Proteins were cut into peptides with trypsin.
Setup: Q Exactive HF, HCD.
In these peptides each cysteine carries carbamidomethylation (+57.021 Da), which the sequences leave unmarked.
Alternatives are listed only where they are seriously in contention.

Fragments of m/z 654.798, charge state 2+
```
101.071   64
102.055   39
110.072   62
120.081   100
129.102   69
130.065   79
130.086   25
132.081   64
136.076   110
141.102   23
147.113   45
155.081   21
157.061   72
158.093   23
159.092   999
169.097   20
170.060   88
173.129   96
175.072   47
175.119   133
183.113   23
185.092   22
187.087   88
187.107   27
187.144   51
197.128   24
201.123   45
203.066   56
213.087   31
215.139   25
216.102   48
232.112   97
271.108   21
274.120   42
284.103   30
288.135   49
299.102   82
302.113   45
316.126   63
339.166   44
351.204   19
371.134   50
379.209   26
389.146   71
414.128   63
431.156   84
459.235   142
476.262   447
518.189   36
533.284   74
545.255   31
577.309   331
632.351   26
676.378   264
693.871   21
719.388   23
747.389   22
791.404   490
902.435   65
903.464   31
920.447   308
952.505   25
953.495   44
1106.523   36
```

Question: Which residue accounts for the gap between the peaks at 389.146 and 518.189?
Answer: Measured gap 129.043 versus residue mass 129.043: a match to glutamate (E).

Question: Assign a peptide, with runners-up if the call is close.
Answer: SDWEDVTPGFR
How sure: 99%

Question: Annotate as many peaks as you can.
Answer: 102.055 -> E immonium, 120.081 -> F immonium, 155.081 -> internal PG, 158.093 -> y1-NH3, 159.092 -> W immonium, 173.129 -> internal VT-CO, 175.072 -> a2, 175.119 -> y1, 183.113 -> internal VT-H2O, 201.123 -> internal VT, 203.066 -> b2, 274.120 -> internal DW-CO, 302.113 -> internal DW, 371.134 -> b3-H2O, 379.209 -> y3, 389.146 -> b3, 431.156 -> internal DWE, 459.235 -> y4-NH3, 476.262 -> y4, 518.189 -> b4, 545.255 -> y9-NH3^2, 577.309 -> y5, 676.378 -> y6, 791.404 -> y7, 902.435 -> y8-H2O, 920.447 -> y8, 1106.523 -> y9

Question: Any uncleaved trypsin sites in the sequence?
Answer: The peptide contains none.

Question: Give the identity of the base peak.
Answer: m/z 159.092 corresponds to W immonium, i.e. the immonium ion of tryptophan.

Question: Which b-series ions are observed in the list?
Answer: b2, b3 and b4.

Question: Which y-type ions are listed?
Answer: y1, y3, y4, y5, y6, y7, y8 and y9.